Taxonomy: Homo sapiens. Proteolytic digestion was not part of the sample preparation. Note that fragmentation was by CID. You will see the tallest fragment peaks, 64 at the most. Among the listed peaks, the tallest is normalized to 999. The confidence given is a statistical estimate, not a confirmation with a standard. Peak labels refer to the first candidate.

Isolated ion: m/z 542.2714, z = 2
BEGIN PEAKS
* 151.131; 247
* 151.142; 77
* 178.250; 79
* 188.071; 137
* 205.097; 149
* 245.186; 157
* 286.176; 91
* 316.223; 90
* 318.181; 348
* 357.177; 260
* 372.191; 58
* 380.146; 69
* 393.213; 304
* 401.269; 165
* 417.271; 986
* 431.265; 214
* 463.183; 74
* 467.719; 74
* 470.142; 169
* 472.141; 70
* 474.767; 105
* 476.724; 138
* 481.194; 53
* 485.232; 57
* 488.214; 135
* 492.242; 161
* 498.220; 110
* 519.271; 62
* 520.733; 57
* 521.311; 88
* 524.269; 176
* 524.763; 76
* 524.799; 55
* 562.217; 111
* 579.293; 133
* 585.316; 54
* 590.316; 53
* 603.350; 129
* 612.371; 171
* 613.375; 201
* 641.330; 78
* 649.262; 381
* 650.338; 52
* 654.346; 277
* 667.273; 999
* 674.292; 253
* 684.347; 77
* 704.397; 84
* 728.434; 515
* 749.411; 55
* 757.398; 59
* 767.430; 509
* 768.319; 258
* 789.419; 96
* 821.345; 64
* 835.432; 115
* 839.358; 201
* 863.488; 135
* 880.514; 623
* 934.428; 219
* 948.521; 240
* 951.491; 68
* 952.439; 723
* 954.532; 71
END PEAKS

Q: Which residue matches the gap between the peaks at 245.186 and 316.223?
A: The separation is 71.037, consistent with alanine (A) at residue mass 71.037.

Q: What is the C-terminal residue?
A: Residue: leucine or isoleucine (L/I).

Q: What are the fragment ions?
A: 245.186 y2, 286.176 TAL internal, 316.223 y3, 380.146 b3, 417.271 y4, 463.183 b4-H2O, 481.194 b4, 603.350 y5, 649.262 b5-H2O, 667.273 b5, 704.397 y6, 768.319 b6, 821.345 b7-H2O, 839.358 b7, 934.428 b8-H2O, 952.439 b8

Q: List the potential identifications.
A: DYTTWTALL [0.99]
Probable second peptide in the scan: NEIPSLILW/2 at m/z 542.81, with 205.097 y1, 318.181 y2, 357.177 b3, 431.265 y3, 654.346 b6, 728.434 y6, 767.430 b7, 880.514 b8